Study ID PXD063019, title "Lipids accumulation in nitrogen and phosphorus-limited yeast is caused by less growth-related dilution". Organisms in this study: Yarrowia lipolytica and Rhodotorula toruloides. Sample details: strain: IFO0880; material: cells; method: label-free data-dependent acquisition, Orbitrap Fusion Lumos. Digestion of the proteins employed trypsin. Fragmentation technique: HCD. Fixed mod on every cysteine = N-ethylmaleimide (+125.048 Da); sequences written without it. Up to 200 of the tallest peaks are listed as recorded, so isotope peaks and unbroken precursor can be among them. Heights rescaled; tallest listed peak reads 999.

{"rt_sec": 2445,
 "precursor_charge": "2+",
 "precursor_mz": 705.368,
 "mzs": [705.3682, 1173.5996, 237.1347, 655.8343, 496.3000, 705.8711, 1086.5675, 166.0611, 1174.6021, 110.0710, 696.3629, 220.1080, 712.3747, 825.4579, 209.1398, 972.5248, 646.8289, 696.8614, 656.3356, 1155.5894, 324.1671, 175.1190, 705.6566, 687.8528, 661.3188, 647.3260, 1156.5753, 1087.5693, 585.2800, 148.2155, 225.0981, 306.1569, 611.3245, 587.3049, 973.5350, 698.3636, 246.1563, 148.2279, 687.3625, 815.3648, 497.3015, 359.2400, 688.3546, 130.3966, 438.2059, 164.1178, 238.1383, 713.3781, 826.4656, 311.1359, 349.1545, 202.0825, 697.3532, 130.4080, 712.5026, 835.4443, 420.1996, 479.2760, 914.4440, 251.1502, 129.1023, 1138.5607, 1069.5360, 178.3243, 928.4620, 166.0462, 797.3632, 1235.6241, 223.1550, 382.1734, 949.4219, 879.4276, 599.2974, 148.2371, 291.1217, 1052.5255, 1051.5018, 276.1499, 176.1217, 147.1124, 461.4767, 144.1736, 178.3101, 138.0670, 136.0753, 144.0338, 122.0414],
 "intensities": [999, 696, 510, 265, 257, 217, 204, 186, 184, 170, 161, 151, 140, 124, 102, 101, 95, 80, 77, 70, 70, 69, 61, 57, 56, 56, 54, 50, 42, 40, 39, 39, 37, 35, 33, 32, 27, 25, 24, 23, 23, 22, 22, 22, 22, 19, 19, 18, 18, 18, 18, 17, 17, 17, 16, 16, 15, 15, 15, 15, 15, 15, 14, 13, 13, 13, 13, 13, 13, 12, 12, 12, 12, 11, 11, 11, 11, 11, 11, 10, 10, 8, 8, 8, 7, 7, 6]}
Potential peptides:
1. VHSNFITDHLAR, probability 0.99
Matched intensity: 84%
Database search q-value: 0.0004
Observed mass: 1408.721 Da
Explained peaks: 110.0710 imm(H) | 175.1190 y1+ | 176.1217 y1+ M+1 | 202.0825 SN internal | 209.1398 a2+ | 223.1550 HL-CO internal | 225.0981 HS internal | 237.1347 b2+ | 238.1383 b2+ M+1 | 246.1563 y2+ | 251.1502 HL internal | 306.1569 b3-H2O+ | 324.1671 b3+ | 359.2400 y3+ | 420.1996 b4-H2O+ | 438.2059 b4+ | 479.2760 y4-NH3+ | 496.3000 y4+ | 497.3015 y4+ M+1 | 585.2800 b5+ | 587.3049 y10++ | 611.3245 y5+ | 646.8289 y11-H2O++ | 647.3260 y11-H2O++ M+1 | 655.8343 y11++ | 656.3356 y11++ M+1 | 696.3629 precursor-H2O++ | 696.8614 precursor-H2O++ M+1 | 698.3636 b6+ | 705.3682 precursor++ | 705.8711 precursor++ M+1 | 712.3747 y6+ | 713.3781 y6+ M+1 | 825.4579 y7+ | 826.4656 y7+ M+1 | 914.4440 b8+ | 972.5248 y8+ | 973.5350 y8+ M+1 | 1051.5018 b9+ | 1069.5360 y9-NH3+ | 1086.5675 y9+ | 1087.5693 y9+ M+1 | 1155.5894 y10-H2O+ | 1156.5753 y10-NH3+ | 1173.5996 y10+ | 1174.6021 y10+ M+1 | 1235.6241 b11+